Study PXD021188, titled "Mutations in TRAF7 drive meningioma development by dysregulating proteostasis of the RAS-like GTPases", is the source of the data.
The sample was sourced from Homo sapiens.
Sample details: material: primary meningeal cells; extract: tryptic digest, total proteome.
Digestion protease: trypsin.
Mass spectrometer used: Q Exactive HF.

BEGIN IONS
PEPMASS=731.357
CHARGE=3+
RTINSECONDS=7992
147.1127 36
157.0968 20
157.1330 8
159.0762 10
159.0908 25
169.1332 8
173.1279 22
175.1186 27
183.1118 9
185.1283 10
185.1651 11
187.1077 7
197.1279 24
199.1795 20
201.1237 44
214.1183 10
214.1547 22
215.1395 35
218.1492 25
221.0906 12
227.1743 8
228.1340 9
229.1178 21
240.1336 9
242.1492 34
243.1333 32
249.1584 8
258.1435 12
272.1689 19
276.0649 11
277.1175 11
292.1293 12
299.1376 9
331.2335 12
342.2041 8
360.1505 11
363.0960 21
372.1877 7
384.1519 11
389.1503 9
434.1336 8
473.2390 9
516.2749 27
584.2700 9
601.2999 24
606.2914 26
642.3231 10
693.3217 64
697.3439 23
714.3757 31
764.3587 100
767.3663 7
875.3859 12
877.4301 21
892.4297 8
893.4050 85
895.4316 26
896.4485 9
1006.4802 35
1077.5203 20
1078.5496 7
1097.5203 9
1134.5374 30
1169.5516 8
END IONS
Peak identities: 147.11 -> y1, 218.15 -> y2, 331.23 -> y3, 606.29 -> y5, 693.32 -> y6, 764.36 -> y7, 893.41 -> y8, 1006.48 -> y9, 1077.52 -> y10, 1134.54 -> y11, 242.15 -> b2, 201.12 -> y2-NH3, 875.39 -> y8-H2O, 372.19 -> b3-NH3, 601.30 -> b5-H2O, 714.38 -> b6-H2O, 1097.52 -> b9-H2O, 1169.55 -> b10-NH3, 214.15 -> a2, 157.13 -> int. AL-CO, 159.08 -> int. AS, 185.13 -> int. AL, 197.13 -> int. TI-H2O, 215.14 -> int. TI, 221.09 -> int. YG, 229.12 -> int. DL, 243.13 -> int. LE, 276.06 -> int. C(cam)D, 277.12 -> int. FE, 292.13 -> int. YGA, 363.10 -> int. SC(cam)D, 384.15 -> int. YYG, 389.15 -> int. C(cam)DL, 434.13 -> int. ASC(cam)D
Leading candidate: QIFETIYYGALEASC(cam)DLAK, high
PTMs: carbamidomethylation on C15
Chemical formula: C99H150N22O32S
Monoisotopic mass: 2191.0507 Da
Share of listed intensity explained: 68%
Bond coverage: 11 of 18
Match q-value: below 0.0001
Species: Homo sapiens
Precursor neutral mass: 2191.049 Da